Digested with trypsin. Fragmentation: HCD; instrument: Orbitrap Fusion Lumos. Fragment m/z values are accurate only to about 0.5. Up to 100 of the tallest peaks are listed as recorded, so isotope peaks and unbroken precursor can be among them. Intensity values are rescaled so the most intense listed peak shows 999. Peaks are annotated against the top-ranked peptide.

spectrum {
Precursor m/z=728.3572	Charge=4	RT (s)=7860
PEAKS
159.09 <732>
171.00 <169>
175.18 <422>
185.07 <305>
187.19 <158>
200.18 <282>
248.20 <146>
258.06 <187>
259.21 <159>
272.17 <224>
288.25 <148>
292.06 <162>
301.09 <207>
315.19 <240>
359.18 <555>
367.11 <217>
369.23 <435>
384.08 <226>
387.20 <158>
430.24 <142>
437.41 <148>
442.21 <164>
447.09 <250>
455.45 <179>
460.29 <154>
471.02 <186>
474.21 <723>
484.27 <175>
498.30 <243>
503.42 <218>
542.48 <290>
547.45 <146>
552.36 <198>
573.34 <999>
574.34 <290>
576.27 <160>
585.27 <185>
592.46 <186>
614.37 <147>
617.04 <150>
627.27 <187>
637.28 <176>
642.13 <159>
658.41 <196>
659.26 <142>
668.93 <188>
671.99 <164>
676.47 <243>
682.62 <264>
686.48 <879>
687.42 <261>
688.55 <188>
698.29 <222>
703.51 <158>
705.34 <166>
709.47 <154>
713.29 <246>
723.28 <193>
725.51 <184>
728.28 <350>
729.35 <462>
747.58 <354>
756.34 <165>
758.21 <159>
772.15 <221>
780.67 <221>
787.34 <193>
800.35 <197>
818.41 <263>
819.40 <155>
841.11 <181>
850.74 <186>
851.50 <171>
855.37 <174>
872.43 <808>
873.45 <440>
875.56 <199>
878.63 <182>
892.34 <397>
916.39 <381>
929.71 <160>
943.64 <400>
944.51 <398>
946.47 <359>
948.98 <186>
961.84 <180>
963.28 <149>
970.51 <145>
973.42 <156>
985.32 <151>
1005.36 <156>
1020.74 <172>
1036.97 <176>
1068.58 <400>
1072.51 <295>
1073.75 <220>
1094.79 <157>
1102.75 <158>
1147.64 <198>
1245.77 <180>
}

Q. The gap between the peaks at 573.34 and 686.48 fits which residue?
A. The gap equals 113.14 and corresponds to leucine or isoleucine (L/I), which has a residue mass of 113.08.

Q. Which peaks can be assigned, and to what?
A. 175.18 is y1, 288.25 is y2, 359.18 is y3, 474.21 is y4, 573.34 is y5, 686.48 is y6, 872.43 is y7, 943.64 is y8, 1072.51 is y9, 185.07 is b2, 818.41 is b8, 946.47 is b9, 800.35 is b8-H2O, 159.09 is imm. W, 574.34 is y5 13C, 687.42 is y6 13C, 819.40 is b8 13C, 873.45 is y7 13C

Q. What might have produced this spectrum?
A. LAQAASLYQFQADANDMEAWLVDALR
How sure: 99%

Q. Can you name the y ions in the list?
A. y1, y2, y3, y4, y5, y6, y7, y8 and y9.